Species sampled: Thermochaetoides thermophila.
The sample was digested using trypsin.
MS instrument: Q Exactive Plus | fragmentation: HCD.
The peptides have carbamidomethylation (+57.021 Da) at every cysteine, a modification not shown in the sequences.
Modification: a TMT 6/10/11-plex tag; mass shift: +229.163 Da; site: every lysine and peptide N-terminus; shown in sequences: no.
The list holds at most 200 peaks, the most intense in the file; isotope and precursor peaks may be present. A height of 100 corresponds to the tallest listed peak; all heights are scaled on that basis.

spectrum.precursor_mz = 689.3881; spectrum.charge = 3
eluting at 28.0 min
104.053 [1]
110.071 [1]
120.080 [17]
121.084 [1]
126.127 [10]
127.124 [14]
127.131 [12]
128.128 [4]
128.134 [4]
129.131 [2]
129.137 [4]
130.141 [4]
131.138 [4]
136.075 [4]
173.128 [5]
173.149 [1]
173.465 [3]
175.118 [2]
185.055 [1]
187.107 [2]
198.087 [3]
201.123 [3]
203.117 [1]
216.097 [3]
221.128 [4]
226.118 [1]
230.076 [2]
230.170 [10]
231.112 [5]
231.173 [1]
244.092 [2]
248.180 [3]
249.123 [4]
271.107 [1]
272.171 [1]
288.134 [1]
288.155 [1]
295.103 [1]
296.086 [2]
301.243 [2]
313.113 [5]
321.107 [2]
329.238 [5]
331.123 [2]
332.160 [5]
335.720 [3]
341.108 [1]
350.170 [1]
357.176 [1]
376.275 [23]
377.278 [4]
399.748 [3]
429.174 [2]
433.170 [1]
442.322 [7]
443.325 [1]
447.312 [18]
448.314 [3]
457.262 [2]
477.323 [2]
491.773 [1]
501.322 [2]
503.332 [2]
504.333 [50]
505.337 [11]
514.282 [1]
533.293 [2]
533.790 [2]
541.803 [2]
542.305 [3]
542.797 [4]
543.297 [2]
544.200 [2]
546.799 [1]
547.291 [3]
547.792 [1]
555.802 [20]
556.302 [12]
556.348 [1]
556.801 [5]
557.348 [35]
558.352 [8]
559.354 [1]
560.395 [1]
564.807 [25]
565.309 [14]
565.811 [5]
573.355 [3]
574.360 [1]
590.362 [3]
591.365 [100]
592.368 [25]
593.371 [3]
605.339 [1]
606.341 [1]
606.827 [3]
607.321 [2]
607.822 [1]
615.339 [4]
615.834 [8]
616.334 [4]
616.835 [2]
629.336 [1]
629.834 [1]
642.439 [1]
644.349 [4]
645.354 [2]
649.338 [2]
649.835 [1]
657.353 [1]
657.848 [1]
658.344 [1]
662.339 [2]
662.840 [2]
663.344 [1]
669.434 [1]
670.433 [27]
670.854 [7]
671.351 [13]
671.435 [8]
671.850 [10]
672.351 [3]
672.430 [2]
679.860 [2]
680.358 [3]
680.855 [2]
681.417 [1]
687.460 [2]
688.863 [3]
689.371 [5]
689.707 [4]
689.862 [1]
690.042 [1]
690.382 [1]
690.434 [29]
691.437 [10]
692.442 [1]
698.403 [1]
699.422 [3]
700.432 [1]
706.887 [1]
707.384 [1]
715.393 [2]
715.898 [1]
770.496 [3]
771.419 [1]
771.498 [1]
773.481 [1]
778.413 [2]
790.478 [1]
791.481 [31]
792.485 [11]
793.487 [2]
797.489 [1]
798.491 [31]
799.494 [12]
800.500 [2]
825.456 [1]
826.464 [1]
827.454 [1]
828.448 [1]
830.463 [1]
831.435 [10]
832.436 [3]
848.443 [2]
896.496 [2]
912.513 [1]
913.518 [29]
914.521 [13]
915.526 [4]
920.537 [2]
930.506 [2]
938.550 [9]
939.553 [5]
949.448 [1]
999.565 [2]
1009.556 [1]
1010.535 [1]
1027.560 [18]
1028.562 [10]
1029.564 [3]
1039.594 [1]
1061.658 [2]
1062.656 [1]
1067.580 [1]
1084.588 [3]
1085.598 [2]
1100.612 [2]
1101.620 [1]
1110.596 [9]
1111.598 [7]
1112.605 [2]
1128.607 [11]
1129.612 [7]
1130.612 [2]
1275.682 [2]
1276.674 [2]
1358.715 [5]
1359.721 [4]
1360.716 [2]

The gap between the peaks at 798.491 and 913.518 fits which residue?
The separation is 115.027, consistent with aspartate (D) at residue mass 115.027.

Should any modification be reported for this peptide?
No modification to report.

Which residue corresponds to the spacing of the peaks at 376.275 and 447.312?
The spacing comes out at 71.037. That corresponds to alanine (A), residue mass 71.037.

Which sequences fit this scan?
1. VLDLQDNTFTVSGAK, 99%

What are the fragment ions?
y1 at 376.275, y2 at 447.312, y3 at 504.333, y4 at 591.365, y6 at 791.481, y7 at 938.550, y8 at 1039.594, b1 at 329.238, b2 at 442.322, b3 at 557.348, b4 at 670.433, b5 at 798.491, b6 at 913.518, b7 at 1027.560, b8 at 1128.607, b9 at 1275.682, y4-H2O at 573.355, y7-H2O at 920.537, b6-NH3 at 896.496, b7-H2O at 1009.556, b7-NH3 at 1010.535, b8-H2O at 1110.596, b10-H2O at 1358.715, a1 at 301.243, a4 at 642.439, a5 at 770.496, a7 at 999.565, a8 at 1100.612, internal TV-CO at 173.128, internal VS at 187.107, internal NT-H2O at 198.087, internal TV at 201.123, internal NT at 216.097, internal TF-CO at 221.128, internal DN at 230.076, internal TF-H2O at 231.112, internal QD at 244.092, internal TF at 249.123, internal TVS at 288.155, internal DNT-H2O at 313.113, internal DNT at 331.123, internal TFT-H2O at 332.160, internal TFT at 350.170, internal DLQ at 357.176, imm. F at 120.080, tag ion at 230.170, reporter ion at 126.127, reporter ion at 127.124, reporter ion at 127.131, reporter ion at 128.128, reporter ion at 128.134, reporter ion at 129.131, reporter ion at 129.137, reporter ion at 130.141, reporter ion at 131.138, imm. F iso1 at 121.084, tag ion iso1 at 231.173, y1 iso1 at 377.278, b2 iso1 at 443.325, y2 iso1 at 448.314, y3 iso1 at 505.337, b3 iso1 at 558.352, b3 iso2 at 559.354, y4-H2O iso1 at 574.360, y4 iso1 at 592.368, y4 iso2 at 593.371, b4 iso1 at 671.435, a5 iso1 at 771.498, y6 iso1 at 792.485, y6 iso2 at 793.487, b5 iso1 at 799.494, b5 iso2 at 800.500, b6 iso1 at 914.521, b6 iso2 at 915.526, y7 iso1 at 939.553, b7 iso1 at 1028.562, b7 iso2 at 1029.564, a8 iso1 at 1101.620, b8-H2O iso1 at 1111.598, b8-H2O iso2 at 1112.605, b8 iso1 at 1129.612, b8 iso2 at 1130.612, b9 iso1 at 1276.674, b10-H2O iso1 at 1359.721, b10-H2O iso2 at 1360.716

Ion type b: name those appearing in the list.
b1, b2, b3, b4, b5, b6, b7, b8 and b9.

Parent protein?
Putative GTPase activating protein (CTHT_0054710, G0SBT4, Chaetomium thermophilum), residues 227 to 241.

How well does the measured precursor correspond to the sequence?
Since the calculated m/z is 689.3893, the error works out to -1.8 ppm.

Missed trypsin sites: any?
The peptide contains none.